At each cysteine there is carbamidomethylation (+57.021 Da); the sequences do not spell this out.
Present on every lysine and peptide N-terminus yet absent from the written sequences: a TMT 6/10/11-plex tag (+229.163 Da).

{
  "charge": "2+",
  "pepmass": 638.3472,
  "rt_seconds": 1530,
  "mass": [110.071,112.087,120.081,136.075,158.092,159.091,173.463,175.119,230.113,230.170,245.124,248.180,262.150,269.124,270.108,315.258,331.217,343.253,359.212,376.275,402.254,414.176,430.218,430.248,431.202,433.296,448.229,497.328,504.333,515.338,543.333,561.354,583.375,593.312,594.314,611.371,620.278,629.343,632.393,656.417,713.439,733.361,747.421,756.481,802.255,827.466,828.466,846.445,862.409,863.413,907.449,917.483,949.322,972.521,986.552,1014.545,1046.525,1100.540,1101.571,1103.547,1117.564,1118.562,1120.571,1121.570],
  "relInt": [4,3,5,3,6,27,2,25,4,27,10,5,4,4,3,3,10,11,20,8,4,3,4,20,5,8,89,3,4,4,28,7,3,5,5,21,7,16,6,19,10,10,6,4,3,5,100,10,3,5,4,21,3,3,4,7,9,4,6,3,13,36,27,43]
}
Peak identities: 175.119 = y1 +R | 262.150 = y2 +S | 448.229 = y3 +W | 620.278 = y5 +GD | 733.361 = y6 +L | 846.445 = y7 +L | 917.483 = y8 +A | 359.212 = b1 +E | 430.248 = b2 +A | 543.333 = b3 +L | 656.417 = b4 +L | 713.439 = b5 +G | 828.466 = b6 +D | 1014.545 = b7 +W | 1101.571 = b8 +S | 158.092 = y1-NH3 | 245.124 = y2-NH3 | 430.218 = y3-H2O | 431.202 = y3-NH3 | 331.217 = a1 | 402.254 = a2 | 515.338 = a3 | 986.552 = a7 | 629.343 = precursor-H2O(2+) | 112.087 = Imm-R-NH3 | 159.091 = Imm-W | 230.170 = whole tag
Putative IDs:
- EALLGDWSR	99%
Mods: only the fixed ones
Monoisotopic mass: 1274.6822 Da
Precursor mass error: -1.8 ppm
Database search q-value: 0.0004
Protein match: Uncharacterized protein (CTHT_0063730, G0SEH1)
Order not fixed by the main ion series: none

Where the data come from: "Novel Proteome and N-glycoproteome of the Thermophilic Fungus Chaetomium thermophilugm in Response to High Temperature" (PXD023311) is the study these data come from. The specimen is from Thermochaetoides thermophila. Sample details: strain: CGMCC 3.17990; material: mycelium; medium: CCM medium; time: 3 days growth; temperature: 30, 50 and 55 °C mixed in one TMT set; fraction: 2. Proteins were subjected to digestion with trypsin. MS/MS on Q Exactive Plus, fragmentation by HCD.